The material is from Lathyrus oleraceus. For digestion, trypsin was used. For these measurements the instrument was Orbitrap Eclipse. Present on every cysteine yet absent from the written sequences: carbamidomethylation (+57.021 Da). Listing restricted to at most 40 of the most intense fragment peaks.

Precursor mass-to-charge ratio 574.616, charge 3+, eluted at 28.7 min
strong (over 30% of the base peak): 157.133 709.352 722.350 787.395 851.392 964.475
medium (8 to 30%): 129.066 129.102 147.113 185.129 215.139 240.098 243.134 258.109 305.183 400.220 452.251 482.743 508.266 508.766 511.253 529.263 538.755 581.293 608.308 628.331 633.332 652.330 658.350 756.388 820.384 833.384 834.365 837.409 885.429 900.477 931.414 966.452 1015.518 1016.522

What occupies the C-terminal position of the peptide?
Lysine, K.

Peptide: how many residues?
Length: 16 residues.

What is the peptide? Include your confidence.
GKDVEVQEQGAEFSAK 99%

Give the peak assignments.
129.10 y1-H2O, 147.11 y1, 240.10 int(GAE-H2O), 258.11 int(GAE), 305.18 y3, 400.22 b4, 452.25 y4, 511.25 b5-H2O, 529.26 b5, 538.76 y10-H2O²⁺, 581.29 y5, 628.33 b6, 652.33 y6, 709.35 y7, 756.39 b7, 820.38 y8-NH3, 837.41 y8, 885.43 b8, 966.45 y9

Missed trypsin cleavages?
The peptide has 1, after K2.

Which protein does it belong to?
Aquaporin PIP2-7 (PIP2-2, W0M6C5, Pisum sativum), residues 2 to 17.